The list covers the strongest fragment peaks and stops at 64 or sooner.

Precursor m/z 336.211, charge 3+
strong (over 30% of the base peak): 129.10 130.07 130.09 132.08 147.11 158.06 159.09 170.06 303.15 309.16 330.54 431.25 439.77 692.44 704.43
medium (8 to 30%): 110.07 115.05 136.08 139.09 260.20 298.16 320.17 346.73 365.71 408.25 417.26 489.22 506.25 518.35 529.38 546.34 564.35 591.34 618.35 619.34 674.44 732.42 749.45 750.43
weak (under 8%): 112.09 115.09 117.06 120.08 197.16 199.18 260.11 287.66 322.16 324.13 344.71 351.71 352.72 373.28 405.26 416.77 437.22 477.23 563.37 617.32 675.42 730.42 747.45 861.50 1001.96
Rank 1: KWYRILK, confident
Elemental formula: C50H79N13O9 | Share of listed intensity explained: 57% | Bonds covered: 6 of 6 | From protein: Bifunctional arginine demethylase and lysyl-hydroxylase JMJD6 (JMJD6, Q6NYC1) | Taxon: Homo sapiens | Order taken from the database: none
Assignments: 112.09 = imm. R-NH3, 129.10 = y1-H2O, 130.09 = y1-NH3, 136.08 = imm. Y, 147.11 = y1, 159.09 = imm. W, 260.20 = y2, 298.16 = b2-NH3, 309.16 = b4-NH3(2+), 320.17 = internal-YR, 330.54 = precursor-NH3(3+), 346.73 = y5(2+), 365.71 = b5-NH3(2+), 373.28 = y3, 431.25 = y6-NH3(2+), 439.77 = y6(2+), 506.25 = internal-WYR, 529.38 = y4, 546.34 = internal-YRIL, 617.32 = b4-NH3, 619.34 = internal-WYRI, 675.42 = y5-NH3, 692.44 = y5, 861.50 = y6-NH3

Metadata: Organism: Homo sapiens. Proteins were subjected to digestion with trypsin. The spectra were recorded with HCD fragmentation.